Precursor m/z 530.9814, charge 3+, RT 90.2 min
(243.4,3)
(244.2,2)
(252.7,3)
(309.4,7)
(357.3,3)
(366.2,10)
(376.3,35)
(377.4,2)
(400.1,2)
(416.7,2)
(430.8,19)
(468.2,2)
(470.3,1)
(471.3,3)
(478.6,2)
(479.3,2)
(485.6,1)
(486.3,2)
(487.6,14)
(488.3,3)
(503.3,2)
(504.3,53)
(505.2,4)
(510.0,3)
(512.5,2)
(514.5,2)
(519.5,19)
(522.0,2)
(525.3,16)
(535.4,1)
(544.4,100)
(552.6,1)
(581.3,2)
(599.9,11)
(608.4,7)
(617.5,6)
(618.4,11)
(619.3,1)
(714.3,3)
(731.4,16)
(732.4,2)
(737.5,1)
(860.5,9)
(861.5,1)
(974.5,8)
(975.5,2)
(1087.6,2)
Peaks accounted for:
376.3 → y1 +K(tmt)
504.3 → y2 +Q
252.7 → y2++
309.4 → y3++ +L
471.3 → b3 +(tmt)-GAL
618.4 → b4 +M(ox)
974.5 → b7 +LEN
1087.6 → b8 +L
544.4 → b8++
714.3 → y4-NH3
366.2 → b5++ or y4++
430.8 → y5++ or b6++
487.6 → y6++ or b7++
731.4 → y4 or b5
860.5 → y5 or b6
525.3 → p-H2O+++
377.4 → y1 isotope
505.2 → y2 isotope
619.3 → b4 isotope
975.5 → b7 isotope
Rank 1: (tmt)-GALM(ox)LENLQK(tmt)
Match confidence: 0.99
Matched intensity: 79% | Bond coverage: 5 of 9 | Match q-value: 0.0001 | Species: Homo sapiens

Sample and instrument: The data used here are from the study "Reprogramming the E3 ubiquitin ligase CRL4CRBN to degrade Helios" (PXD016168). The sample is from Homo sapiens. Experimental condition: run type: fraction series; strain: Jurkat; material: cells; health: T-cell acute lymphoblastic leukemia cell line; time: 4 hours; tmt channels: vehicle (DMSO) x3, ALV1 1 µM, ALV2 1 µM; fraction: 6. Proteins were cut into peptides with trypsin. MS instrument: Orbitrap Fusion Lumos | fragmentation: CID. The fragment scans are low resolution (about ±0.5 m/z).